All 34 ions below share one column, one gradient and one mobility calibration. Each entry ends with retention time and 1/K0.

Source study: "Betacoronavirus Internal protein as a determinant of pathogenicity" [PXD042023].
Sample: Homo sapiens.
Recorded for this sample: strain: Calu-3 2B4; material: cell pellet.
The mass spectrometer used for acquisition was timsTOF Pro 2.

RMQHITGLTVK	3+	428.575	15.0	0.791
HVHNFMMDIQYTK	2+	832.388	29.5	1.077
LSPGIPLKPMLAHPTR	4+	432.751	32.2	0.822
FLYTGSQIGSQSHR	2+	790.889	22.7	1.110
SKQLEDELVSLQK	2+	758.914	30.8	1.043
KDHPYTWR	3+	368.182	9.3	0.732
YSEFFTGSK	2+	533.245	26.1	0.863
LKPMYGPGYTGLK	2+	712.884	26.6	1.022
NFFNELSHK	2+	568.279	27.5	0.890
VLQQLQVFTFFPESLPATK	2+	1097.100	53.4	1.280
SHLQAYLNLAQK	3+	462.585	28.6	0.758
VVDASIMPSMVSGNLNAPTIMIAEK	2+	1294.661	50.1	1.394
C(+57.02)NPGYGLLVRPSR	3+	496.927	27.1	0.835
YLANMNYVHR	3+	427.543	22.6	0.767
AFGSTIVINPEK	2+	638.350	33.8	0.968
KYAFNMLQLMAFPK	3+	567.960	48.3	0.867
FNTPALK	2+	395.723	22.4	0.762
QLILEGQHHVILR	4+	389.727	25.9	0.744
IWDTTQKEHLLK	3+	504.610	22.4	0.804
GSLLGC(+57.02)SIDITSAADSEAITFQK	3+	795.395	47.6	1.081
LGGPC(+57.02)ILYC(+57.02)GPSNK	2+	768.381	33.1	1.042
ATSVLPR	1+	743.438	24.9	1.058
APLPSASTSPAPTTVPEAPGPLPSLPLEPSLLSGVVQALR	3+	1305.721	58.2	1.180
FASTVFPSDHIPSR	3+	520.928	31.6	0.832
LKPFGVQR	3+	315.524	16.4	0.703
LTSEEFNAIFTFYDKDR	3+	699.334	46.8	0.962
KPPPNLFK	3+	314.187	15.5	0.694
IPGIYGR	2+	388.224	22.6	0.776
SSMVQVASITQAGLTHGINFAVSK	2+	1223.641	45.2	1.437
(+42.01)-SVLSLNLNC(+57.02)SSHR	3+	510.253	34.5	0.834
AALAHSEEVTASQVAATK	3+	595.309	21.4	0.901
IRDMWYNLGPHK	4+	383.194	27.8	0.707
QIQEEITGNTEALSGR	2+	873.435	30.7	1.069
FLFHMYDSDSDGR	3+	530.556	36.0	0.808